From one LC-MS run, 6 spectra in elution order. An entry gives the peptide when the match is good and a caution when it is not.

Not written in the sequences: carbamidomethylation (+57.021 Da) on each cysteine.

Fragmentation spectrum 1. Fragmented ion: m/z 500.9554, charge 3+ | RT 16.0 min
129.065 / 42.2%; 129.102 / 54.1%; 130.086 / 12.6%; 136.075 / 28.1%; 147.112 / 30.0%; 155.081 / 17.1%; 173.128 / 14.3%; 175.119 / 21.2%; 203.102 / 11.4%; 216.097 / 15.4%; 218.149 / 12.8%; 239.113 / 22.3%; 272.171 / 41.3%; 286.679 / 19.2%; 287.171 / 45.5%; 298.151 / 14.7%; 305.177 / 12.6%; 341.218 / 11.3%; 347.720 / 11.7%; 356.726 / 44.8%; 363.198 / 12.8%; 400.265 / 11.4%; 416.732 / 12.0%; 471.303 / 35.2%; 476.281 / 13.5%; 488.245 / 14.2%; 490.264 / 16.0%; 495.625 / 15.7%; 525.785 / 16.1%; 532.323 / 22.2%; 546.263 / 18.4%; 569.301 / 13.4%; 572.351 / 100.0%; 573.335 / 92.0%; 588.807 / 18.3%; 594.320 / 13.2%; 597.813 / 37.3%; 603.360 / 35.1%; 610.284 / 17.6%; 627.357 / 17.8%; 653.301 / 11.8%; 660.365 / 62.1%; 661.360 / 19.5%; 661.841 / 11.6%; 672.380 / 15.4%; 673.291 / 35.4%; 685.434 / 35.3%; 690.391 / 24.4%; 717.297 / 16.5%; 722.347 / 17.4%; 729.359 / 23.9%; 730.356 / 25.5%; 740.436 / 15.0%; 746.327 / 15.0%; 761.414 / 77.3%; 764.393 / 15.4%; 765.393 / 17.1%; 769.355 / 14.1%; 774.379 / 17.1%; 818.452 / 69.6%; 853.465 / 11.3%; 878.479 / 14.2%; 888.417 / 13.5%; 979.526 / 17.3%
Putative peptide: RKPSASITSPLSTR
Conf.: almost certain
Calculated monoisotopic mass: 1499.8420 Da; Share of listed intensity explained: 23%; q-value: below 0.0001; Residues whose order the peaks leave open: R1-S6, S12-T13
Matched peaks:
129.065 / 42.2% <unassigned>; 129.102 / 54.1% <unassigned>; 130.086 / 12.6% <unassigned>; 136.075 / 28.1% <unassigned>; 147.112 / 30.0% <unassigned>; 155.081 / 17.1% <unassigned>; 173.128 / 14.3% <unassigned>; 175.119 / 21.2% <y1>; 203.102 / 11.4% <unassigned>; 216.097 / 15.4% <unassigned>; 218.149 / 12.8% <unassigned>; 239.113 / 22.3% <unassigned>; 272.171 / 41.3% <unassigned>; 286.679 / 19.2% <unassigned>; 287.171 / 45.5% <y5++>; 298.151 / 14.7% <unassigned>; 305.177 / 12.6% <b6-H2O++>; 341.218 / 11.3% <unassigned>; 347.720 / 11.7% <unassigned>; 356.726 / 44.8% <unassigned>; 363.198 / 12.8% <y3>; 400.265 / 11.4% <unassigned>; 416.732 / 12.0% <unassigned>; 471.303 / 35.2% <unassigned>; 476.281 / 13.5% <y4>; 488.245 / 14.2% <unassigned>; 490.264 / 16.0% <unassigned>; 495.625 / 15.7% <unassigned>; 525.785 / 16.1% <unassigned>; 532.323 / 22.2% <unassigned>; 546.263 / 18.4% <unassigned>; 569.301 / 13.4% <unassigned>; 572.351 / 100.0% <unassigned>; 573.335 / 92.0% <y5>; 588.807 / 18.3% <unassigned>; 594.320 / 13.2% <unassigned>; 597.813 / 37.3% <unassigned>; 603.360 / 35.1% <unassigned>; 610.284 / 17.6% <unassigned>; 627.357 / 17.8% <b6>; 653.301 / 11.8% <unassigned>; 660.365 / 62.1% <y6>; 661.360 / 19.5% <unassigned>; 661.841 / 11.6% <unassigned>; 672.380 / 15.4% <unassigned>; 673.291 / 35.4% <unassigned>; 685.434 / 35.3% <unassigned>; 690.391 / 24.4% <unassigned>; 717.297 / 16.5% <unassigned>; 722.347 / 17.4% <unassigned>; 729.359 / 23.9% <unassigned>; 730.356 / 25.5% <unassigned>; 740.436 / 15.0% <b7>; 746.327 / 15.0% <unassigned>; 761.414 / 77.3% <y7>; 764.393 / 15.4% <unassigned>; 765.393 / 17.1% <unassigned>; 769.355 / 14.1% <unassigned>; 774.379 / 17.1% <unassigned>; 818.452 / 69.6% <unassigned>; 853.465 / 11.3% <unassigned>; 878.479 / 14.2% <unassigned>; 888.417 / 13.5% <unassigned>; 979.526 / 17.3% <unassigned>
Likely interfering peptide: RVIYASQITAKPR, 3+, precursor 501.63. Ions: 272.171 y2; 400.265 y3; 471.303 y4; 532.323 b4; 572.351 y5; 603.360 b5; 685.434 y6; 690.391 b6; 818.452 b7

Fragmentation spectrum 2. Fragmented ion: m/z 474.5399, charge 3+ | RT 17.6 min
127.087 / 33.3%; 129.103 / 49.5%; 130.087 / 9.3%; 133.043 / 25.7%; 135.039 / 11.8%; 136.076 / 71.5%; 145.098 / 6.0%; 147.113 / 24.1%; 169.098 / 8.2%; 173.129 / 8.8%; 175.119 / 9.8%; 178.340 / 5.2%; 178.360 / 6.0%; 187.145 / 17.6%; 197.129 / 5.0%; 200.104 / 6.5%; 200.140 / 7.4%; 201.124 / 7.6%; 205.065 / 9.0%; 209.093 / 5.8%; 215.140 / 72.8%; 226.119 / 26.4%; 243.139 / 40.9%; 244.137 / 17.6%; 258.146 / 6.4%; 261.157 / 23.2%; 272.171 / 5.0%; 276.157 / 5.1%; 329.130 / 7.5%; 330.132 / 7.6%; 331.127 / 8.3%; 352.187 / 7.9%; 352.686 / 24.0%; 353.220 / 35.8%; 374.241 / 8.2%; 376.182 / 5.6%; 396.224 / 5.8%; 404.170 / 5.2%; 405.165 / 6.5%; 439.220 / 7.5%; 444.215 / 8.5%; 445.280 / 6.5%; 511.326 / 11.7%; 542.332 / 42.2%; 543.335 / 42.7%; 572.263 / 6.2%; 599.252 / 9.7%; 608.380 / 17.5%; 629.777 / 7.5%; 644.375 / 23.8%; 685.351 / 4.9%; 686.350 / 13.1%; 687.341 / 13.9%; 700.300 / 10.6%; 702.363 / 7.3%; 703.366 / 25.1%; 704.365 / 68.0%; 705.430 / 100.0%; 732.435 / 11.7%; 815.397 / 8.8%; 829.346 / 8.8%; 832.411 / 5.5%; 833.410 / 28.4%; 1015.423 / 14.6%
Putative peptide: YDKWETCYEK
Conf.: almost certain
Calculated monoisotopic mass: 1420.5969 Da; Share of listed intensity explained: 22%; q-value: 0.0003; Residues whose order the peaks leave open: none
Matched peaks:
127.087 / 33.3% <unassigned>; 129.103 / 49.5% <y1-H2O>; 130.087 / 9.3% <y1-NH3>; 133.043 / 25.7% <Imm-C(cam)>; 135.039 / 11.8% <unassigned>; 136.076 / 71.5% <Imm-Y>; 145.098 / 6.0% <unassigned>; 147.113 / 24.1% <y1>; 169.098 / 8.2% <unassigned>; 173.129 / 8.8% <unassigned>; 175.119 / 9.8% <unassigned>; 178.340 / 5.2% <unassigned>; 178.360 / 6.0% <unassigned>; 187.145 / 17.6% <unassigned>; 197.129 / 5.0% <unassigned>; 200.104 / 6.5% <unassigned>; 200.140 / 7.4% <unassigned>; 201.124 / 7.6% <unassigned>; 205.065 / 9.0% <unassigned>; 209.093 / 5.8% <unassigned>; 215.140 / 72.8% <unassigned>; 226.119 / 26.4% <unassigned>; 243.139 / 40.9% <unassigned>; 244.137 / 17.6% <unassigned>; 258.146 / 6.4% <y2-H2O>; 261.157 / 23.2% <unassigned>; 272.171 / 5.0% <unassigned>; 276.157 / 5.1% <y2>; 329.130 / 7.5% <unassigned>; 330.132 / 7.6% <unassigned>; 331.127 / 8.3% <unassigned>; 352.187 / 7.9% <unassigned>; 352.686 / 24.0% <unassigned>; 353.220 / 35.8% <unassigned>; 374.241 / 8.2% <unassigned>; 376.182 / 5.6% <unassigned>; 396.224 / 5.8% <unassigned>; 404.170 / 5.2% <unassigned>; 405.165 / 6.5% <unassigned>; 439.220 / 7.5% <y3>; 444.215 / 8.5% <unassigned>; 445.280 / 6.5% <unassigned>; 511.326 / 11.7% <unassigned>; 542.332 / 42.2% <unassigned>; 543.335 / 42.7% <unassigned>; 572.263 / 6.2% <y8++>; 599.252 / 9.7% <y4>; 608.380 / 17.5% <unassigned>; 629.777 / 7.5% <y9++>; 644.375 / 23.8% <unassigned>; 685.351 / 4.9% <unassigned>; 686.350 / 13.1% <unassigned>; 687.341 / 13.9% <unassigned>; 700.300 / 10.6% <y5>; 702.363 / 7.3% <unassigned>; 703.366 / 25.1% <unassigned>; 704.365 / 68.0% <unassigned>; 705.430 / 100.0% <unassigned>; 732.435 / 11.7% <unassigned>; 815.397 / 8.8% <unassigned>; 829.346 / 8.8% <y6>; 832.411 / 5.5% <unassigned>; 833.410 / 28.4% <unassigned>; 1015.423 / 14.6% <y7>

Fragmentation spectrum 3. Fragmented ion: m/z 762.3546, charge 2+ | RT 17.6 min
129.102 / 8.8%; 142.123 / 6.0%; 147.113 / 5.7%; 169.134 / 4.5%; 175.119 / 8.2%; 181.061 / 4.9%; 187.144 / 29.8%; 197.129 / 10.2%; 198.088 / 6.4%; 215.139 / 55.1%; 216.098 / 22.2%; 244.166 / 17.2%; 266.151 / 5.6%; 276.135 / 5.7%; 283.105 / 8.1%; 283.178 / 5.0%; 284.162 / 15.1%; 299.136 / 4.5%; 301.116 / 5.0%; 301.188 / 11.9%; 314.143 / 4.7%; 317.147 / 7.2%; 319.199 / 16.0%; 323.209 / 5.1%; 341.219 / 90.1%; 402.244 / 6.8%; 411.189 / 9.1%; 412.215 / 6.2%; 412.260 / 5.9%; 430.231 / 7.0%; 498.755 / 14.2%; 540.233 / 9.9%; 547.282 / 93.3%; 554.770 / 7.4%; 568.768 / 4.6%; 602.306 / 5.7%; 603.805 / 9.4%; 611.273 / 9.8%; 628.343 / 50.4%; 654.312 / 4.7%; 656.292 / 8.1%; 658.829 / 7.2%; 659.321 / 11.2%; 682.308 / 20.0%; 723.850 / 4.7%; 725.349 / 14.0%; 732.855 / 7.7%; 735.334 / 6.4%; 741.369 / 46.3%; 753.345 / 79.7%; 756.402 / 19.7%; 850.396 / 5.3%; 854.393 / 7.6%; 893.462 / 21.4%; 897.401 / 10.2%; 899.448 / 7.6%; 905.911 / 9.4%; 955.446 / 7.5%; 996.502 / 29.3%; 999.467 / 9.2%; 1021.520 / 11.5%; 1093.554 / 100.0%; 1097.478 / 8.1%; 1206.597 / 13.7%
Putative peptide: LANQGSETDDFQAK
Conf.: about even
Lower-ranked matches: EGGGGGGGTMHHGGARK selected as M+1 (less likely)
More than one sequence is compatible with the scan.
Matched peaks (first sequence):
129.102 / 8.8% <y1-H2O>; 142.123 / 6.0% <unassigned>; 147.113 / 5.7% <y1>; 169.134 / 4.5% <unassigned>; 175.119 / 8.2% <unassigned>; 181.061 / 4.9% <unassigned>; 187.144 / 29.8% <unassigned>; 197.129 / 10.2% <unassigned>; 198.088 / 6.4% <unassigned>; 215.139 / 55.1% <unassigned>; 216.098 / 22.2% <unassigned>; 244.166 / 17.2% <unassigned>; 266.151 / 5.6% <unassigned>; 276.135 / 5.7% <unassigned>; 283.105 / 8.1% <unassigned>; 283.178 / 5.0% <unassigned>; 284.162 / 15.1% <unassigned>; 299.136 / 4.5% <unassigned>; 301.116 / 5.0% <unassigned>; 301.188 / 11.9% <unassigned>; 314.143 / 4.7% <unassigned>; 317.147 / 7.2% <unassigned>; 319.199 / 16.0% <unassigned>; 323.209 / 5.1% <unassigned>; 341.219 / 90.1% <unassigned>; 402.244 / 6.8% <unassigned>; 411.189 / 9.1% <unassigned>; 412.215 / 6.2% <unassigned>; 412.260 / 5.9% <unassigned>; 430.231 / 7.0% <unassigned>; 498.755 / 14.2% <unassigned>; 540.233 / 9.9% <y10-H2O++>; 547.282 / 93.3% <unassigned>; 554.770 / 7.4% <unassigned>; 568.768 / 4.6% <unassigned>; 602.306 / 5.7% <unassigned>; 603.805 / 9.4% <unassigned>; 611.273 / 9.8% <unassigned>; 628.343 / 50.4% <unassigned>; 654.312 / 4.7% <unassigned>; 656.292 / 8.1% <unassigned>; 658.829 / 7.2% <unassigned>; 659.321 / 11.2% <unassigned>; 682.308 / 20.0% <b7-H2O>; 723.850 / 4.7% <unassigned>; 725.349 / 14.0% <unassigned>; 732.855 / 7.7% <unassigned>; 735.334 / 6.4% <unassigned>; 741.369 / 46.3% <unassigned>; 753.345 / 79.7% <parent-H2O++>; 756.402 / 19.7% <unassigned>; 850.396 / 5.3% <unassigned>; 854.393 / 7.6% <unassigned>; 893.462 / 21.4% <unassigned>; 897.401 / 10.2% <unassigned>; 899.448 / 7.6% <unassigned>; 905.911 / 9.4% <unassigned>; 955.446 / 7.5% <unassigned>; 996.502 / 29.3% <unassigned>; 999.467 / 9.2% <unassigned>; 1021.520 / 11.5% <unassigned>; 1093.554 / 100.0% <unassigned>; 1097.478 / 8.1% <y10>; 1206.597 / 13.7% <unassigned>
Likely interfering peptide: LTSQPPSEEAAAPPK, 2+, precursor 761.89. Ions: 215.139 b2; 244.166 y2; 341.219 y3; 430.231 b4; 899.448 y9; 996.502 y10; 1093.554 y11

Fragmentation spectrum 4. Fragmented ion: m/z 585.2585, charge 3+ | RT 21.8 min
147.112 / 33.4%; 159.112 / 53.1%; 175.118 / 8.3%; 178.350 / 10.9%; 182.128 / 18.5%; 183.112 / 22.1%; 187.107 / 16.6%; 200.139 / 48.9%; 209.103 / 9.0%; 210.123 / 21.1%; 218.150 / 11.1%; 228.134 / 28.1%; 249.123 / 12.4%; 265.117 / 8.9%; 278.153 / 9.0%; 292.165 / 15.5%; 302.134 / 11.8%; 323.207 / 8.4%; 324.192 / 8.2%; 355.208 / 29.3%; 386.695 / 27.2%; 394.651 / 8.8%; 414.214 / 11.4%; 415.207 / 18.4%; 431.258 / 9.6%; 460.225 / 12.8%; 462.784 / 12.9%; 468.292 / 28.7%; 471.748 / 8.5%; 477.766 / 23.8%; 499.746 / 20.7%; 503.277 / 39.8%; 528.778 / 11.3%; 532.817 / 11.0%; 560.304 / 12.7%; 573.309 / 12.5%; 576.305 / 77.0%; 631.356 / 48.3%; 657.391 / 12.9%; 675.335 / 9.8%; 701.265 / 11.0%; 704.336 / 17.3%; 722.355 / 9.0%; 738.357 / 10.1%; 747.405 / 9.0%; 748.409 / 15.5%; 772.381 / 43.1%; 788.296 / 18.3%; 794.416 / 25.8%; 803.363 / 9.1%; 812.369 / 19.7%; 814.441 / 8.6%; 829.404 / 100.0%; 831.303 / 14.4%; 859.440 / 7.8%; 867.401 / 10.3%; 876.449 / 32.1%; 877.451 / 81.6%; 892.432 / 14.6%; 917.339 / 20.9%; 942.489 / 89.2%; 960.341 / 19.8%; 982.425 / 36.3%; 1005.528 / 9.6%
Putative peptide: EYMM[Oxidation]LM[Oxidation]EYAAGGSLR
Conf.: about even
Lower-ranked matches: EYM[Oxidation]MLM[Oxidation]EYAAGGSLR (less likely); EYM[Oxidation]M[Oxidation]LMEYAAGGSLR (less likely)
Too few site-determining ions to place the modification firmly.
Matched peaks (first sequence):
147.112 / 33.4% <unassigned>; 159.112 / 53.1% <unassigned>; 175.118 / 8.3% <y1>; 178.350 / 10.9% <unassigned>; 182.128 / 18.5% <unassigned>; 183.112 / 22.1% <unassigned>; 187.107 / 16.6% <unassigned>; 200.139 / 48.9% <unassigned>; 209.103 / 9.0% <unassigned>; 210.123 / 21.1% <unassigned>; 218.150 / 11.1% <unassigned>; 228.134 / 28.1% <unassigned>; 249.123 / 12.4% <unassigned>; 265.117 / 8.9% <a2>; 278.153 / 9.0% <unassigned>; 292.165 / 15.5% <unassigned>; 302.134 / 11.8% <unassigned>; 323.207 / 8.4% <unassigned>; 324.192 / 8.2% <unassigned>; 355.208 / 29.3% <unassigned>; 386.695 / 27.2% <unassigned>; 394.651 / 8.8% <unassigned>; 414.214 / 11.4% <unassigned>; 415.207 / 18.4% <unassigned>; 431.258 / 9.6% <unassigned>; 460.225 / 12.8% <unassigned>; 462.784 / 12.9% <unassigned>; 468.292 / 28.7% <unassigned>; 471.748 / 8.5% <unassigned>; 477.766 / 23.8% <unassigned>; 499.746 / 20.7% <unassigned>; 503.277 / 39.8% <unassigned>; 528.778 / 11.3% <unassigned>; 532.817 / 11.0% <unassigned>; 560.304 / 12.7% <y6>; 573.309 / 12.5% <unassigned>; 576.305 / 77.0% <unassigned>; 631.356 / 48.3% <y7>; 657.391 / 12.9% <unassigned>; 675.335 / 9.8% <unassigned>; 701.265 / 11.0% <unassigned>; 704.336 / 17.3% <unassigned>; 722.355 / 9.0% <unassigned>; 738.357 / 10.1% <unassigned>; 747.405 / 9.0% <unassigned>; 748.409 / 15.5% <unassigned>; 772.381 / 43.1% <unassigned>; 788.296 / 18.3% <unassigned>; 794.416 / 25.8% <y8>; 803.363 / 9.1% <unassigned>; 812.369 / 19.7% <unassigned>; 814.441 / 8.6% <unassigned>; 829.404 / 100.0% <unassigned>; 831.303 / 14.4% <b6>; 859.440 / 7.8% <unassigned>; 867.401 / 10.3% <unassigned>; 876.449 / 32.1% <unassigned>; 877.451 / 81.6% <unassigned>; 892.432 / 14.6% <unassigned>; 917.339 / 20.9% <unassigned>; 942.489 / 89.2% <unassigned>; 960.341 / 19.8% <b7>; 982.425 / 36.3% <unassigned>; 1005.528 / 9.6% <unassigned>
Likely interfering peptide: QVIGPDENGLK, 2+, precursor 585.31. Ions: 147.112 y1; 228.134 b2; 431.258 y4; 772.381 y7; 829.404 y8; 942.489 y9

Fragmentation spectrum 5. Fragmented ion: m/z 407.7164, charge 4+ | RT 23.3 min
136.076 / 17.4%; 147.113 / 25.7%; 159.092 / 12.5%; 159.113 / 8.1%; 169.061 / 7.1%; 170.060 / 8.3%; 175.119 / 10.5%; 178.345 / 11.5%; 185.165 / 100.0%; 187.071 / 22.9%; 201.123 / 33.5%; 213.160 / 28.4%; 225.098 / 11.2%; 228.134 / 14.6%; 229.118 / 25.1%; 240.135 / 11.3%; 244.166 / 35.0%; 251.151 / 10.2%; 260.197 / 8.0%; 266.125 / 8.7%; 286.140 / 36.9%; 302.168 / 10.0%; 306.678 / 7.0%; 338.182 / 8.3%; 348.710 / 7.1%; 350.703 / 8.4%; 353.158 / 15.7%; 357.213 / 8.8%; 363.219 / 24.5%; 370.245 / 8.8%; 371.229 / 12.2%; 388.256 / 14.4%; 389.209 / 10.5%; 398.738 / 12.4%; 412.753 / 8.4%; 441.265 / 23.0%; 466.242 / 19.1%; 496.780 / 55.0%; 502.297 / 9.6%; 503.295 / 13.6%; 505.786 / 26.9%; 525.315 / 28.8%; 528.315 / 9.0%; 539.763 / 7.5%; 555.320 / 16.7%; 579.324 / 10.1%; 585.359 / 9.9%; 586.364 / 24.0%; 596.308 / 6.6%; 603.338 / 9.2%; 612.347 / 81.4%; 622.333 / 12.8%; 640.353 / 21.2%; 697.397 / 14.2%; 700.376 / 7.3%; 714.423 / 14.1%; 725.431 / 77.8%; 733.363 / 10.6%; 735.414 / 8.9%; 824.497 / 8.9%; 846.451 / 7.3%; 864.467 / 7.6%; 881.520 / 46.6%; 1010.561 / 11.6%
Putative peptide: IHSVLDWHHTNLR
Conf.: highly likely
Calculated monoisotopic mass: 1626.8379 Da; Share of listed intensity explained: 8%; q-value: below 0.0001; Residues whose order the peaks leave open: I1-H2, D6-W7, T10-L12
Matched peaks:
136.076 / 17.4% <unassigned>; 147.113 / 25.7% <unassigned>; 159.092 / 12.5% <Imm-W>; 159.113 / 8.1% <unassigned>; 169.061 / 7.1% <unassigned>; 170.060 / 8.3% <unassigned>; 175.119 / 10.5% <y1>; 178.345 / 11.5% <unassigned>; 185.165 / 100.0% <unassigned>; 187.071 / 22.9% <unassigned>; 201.123 / 33.5% <unassigned>; 213.160 / 28.4% <unassigned>; 225.098 / 11.2% <unassigned>; 228.134 / 14.6% <unassigned>; 229.118 / 25.1% <unassigned>; 240.135 / 11.3% <unassigned>; 244.166 / 35.0% <unassigned>; 251.151 / 10.2% <b2>; 260.197 / 8.0% <unassigned>; 266.125 / 8.7% <unassigned>; 286.140 / 36.9% <unassigned>; 302.168 / 10.0% <unassigned>; 306.678 / 7.0% <unassigned>; 338.182 / 8.3% <b3>; 348.710 / 7.1% <unassigned>; 350.703 / 8.4% <unassigned>; 353.158 / 15.7% <unassigned>; 357.213 / 8.8% <unassigned>; 363.219 / 24.5% <unassigned>; 370.245 / 8.8% <unassigned>; 371.229 / 12.2% <unassigned>; 388.256 / 14.4% <unassigned>; 389.209 / 10.5% <y6++>; 398.738 / 12.4% <unassigned>; 412.753 / 8.4% <unassigned>; 441.265 / 23.0% <unassigned>; 466.242 / 19.1% <unassigned>; 496.780 / 55.0% <unassigned>; 502.297 / 9.6% <unassigned>; 503.295 / 13.6% <y4>; 505.786 / 26.9% <unassigned>; 525.315 / 28.8% <unassigned>; 528.315 / 9.0% <unassigned>; 539.763 / 7.5% <y8++>; 555.320 / 16.7% <unassigned>; 579.324 / 10.1% <unassigned>; 585.359 / 9.9% <unassigned>; 586.364 / 24.0% <unassigned>; 596.308 / 6.6% <y9++>; 603.338 / 9.2% <unassigned>; 612.347 / 81.4% <unassigned>; 622.333 / 12.8% <unassigned>; 640.353 / 21.2% <y5>; 697.397 / 14.2% <unassigned>; 700.376 / 7.3% <unassigned>; 714.423 / 14.1% <unassigned>; 725.431 / 77.8% <unassigned>; 733.363 / 10.6% <unassigned>; 735.414 / 8.9% <unassigned>; 824.497 / 8.9% <unassigned>; 846.451 / 7.3% <unassigned>; 864.467 / 7.6% <unassigned>; 881.520 / 46.6% <unassigned>; 1010.561 / 11.6% <unassigned>
Likely interfering peptide: IVEGVLSHQLK, 3+, precursor 408.24. Ions: 147.113 y1; 213.160 b2; 260.197 y2; 388.256 y3; 525.315 y4; 612.347 y5; 725.431 y6; 824.497 y7; 881.520 y8; 1010.561 y9

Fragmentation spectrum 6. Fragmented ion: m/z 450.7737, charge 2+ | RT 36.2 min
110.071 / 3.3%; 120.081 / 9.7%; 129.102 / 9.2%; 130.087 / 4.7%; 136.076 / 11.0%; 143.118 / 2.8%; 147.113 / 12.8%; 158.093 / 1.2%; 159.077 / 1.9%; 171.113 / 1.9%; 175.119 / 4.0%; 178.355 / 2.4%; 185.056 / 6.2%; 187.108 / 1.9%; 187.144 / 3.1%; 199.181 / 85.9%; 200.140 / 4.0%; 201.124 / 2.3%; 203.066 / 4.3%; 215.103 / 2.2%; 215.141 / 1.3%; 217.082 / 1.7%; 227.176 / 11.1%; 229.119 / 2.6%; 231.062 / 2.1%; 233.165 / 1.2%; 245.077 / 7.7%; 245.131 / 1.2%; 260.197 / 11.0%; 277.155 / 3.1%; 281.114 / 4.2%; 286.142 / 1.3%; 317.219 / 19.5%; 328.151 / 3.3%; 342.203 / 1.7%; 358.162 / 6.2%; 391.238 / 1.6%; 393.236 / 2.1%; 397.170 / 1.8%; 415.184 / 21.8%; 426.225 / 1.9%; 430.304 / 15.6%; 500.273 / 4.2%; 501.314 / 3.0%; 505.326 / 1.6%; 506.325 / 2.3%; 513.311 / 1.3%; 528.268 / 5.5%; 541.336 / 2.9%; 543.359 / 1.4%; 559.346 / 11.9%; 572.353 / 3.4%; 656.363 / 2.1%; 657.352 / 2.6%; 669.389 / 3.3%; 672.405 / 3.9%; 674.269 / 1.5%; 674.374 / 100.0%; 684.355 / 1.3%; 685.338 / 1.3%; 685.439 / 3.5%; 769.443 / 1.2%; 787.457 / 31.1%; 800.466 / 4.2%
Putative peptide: LIDELGLK
Conf.: almost certain
Calculated monoisotopic mass: 899.5328 Da; Share of listed intensity explained: 75%; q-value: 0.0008; Residues whose order the peaks leave open: none
Matched peaks:
110.071 / 3.3% <unassigned>; 120.081 / 9.7% <unassigned>; 129.102 / 9.2% <y1-H2O>; 130.087 / 4.7% <y1-NH3>; 136.076 / 11.0% <unassigned>; 143.118 / 2.8% <int. LG-CO>; 147.113 / 12.8% <y1>; 158.093 / 1.2% <unassigned>; 159.077 / 1.9% <unassigned>; 171.113 / 1.9% <int. LG>; 175.119 / 4.0% <unassigned>; 178.355 / 2.4% <unassigned>; 185.056 / 6.2% <unassigned>; 187.108 / 1.9% <unassigned>; 187.144 / 3.1% <unassigned>; 199.181 / 85.9% <a2>; 200.140 / 4.0% <unassigned>; 201.124 / 2.3% <int. ID-CO>; 203.066 / 4.3% <unassigned>; 215.103 / 2.2% <unassigned>; 215.141 / 1.3% <unassigned>; 217.082 / 1.7% <int. DE-CO>; 227.176 / 11.1% <b2>; 229.119 / 2.6% <int. ID>; 231.062 / 2.1% <unassigned>; 233.165 / 1.2% <unassigned>; 245.077 / 7.7% <int. DE>; 245.131 / 1.2% <unassigned>; 260.197 / 11.0% <y2>; 277.155 / 3.1% <unassigned>; 281.114 / 4.2% <unassigned>; 286.142 / 1.3% <unassigned>; 317.219 / 19.5% <y3>; 328.151 / 3.3% <unassigned>; 342.203 / 1.7% <b3>; 358.162 / 6.2% <int. IDE>; 391.238 / 1.6% <unassigned>; 393.236 / 2.1% <unassigned>; 397.170 / 1.8% <unassigned>; 415.184 / 21.8% <int. DELG>; 426.225 / 1.9% <unassigned>; 430.304 / 15.6% <y4>; 500.273 / 4.2% <unassigned>; 501.314 / 3.0% <unassigned>; 505.326 / 1.6% <unassigned>; 506.325 / 2.3% <unassigned>; 513.311 / 1.3% <unassigned>; 528.268 / 5.5% <unassigned>; 541.336 / 2.9% <y5-H2O>; 543.359 / 1.4% <unassigned>; 559.346 / 11.9% <y5>; 572.353 / 3.4% <unassigned>; 656.363 / 2.1% <y6-H2O>; 657.352 / 2.6% <y6-NH3>; 669.389 / 3.3% <unassigned>; 672.405 / 3.9% <unassigned>; 674.269 / 1.5% <unassigned>; 674.374 / 100.0% <y6>; 684.355 / 1.3% <unassigned>; 685.338 / 1.3% <unassigned>; 685.439 / 3.5% <unassigned>; 769.443 / 1.2% <y7-H2O>; 787.457 / 31.1% <y7>; 800.466 / 4.2% <unassigned>

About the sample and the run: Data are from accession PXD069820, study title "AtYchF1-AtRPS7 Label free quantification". The sample was obtained from Arabidopsis thaliana. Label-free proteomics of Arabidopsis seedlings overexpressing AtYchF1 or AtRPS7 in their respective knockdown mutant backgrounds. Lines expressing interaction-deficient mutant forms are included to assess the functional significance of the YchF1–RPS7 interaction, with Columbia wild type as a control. The sample was digested using trypsin. Fragmentation was carried out by HCD, with Orbitrap Fusion Lumos as the instrument.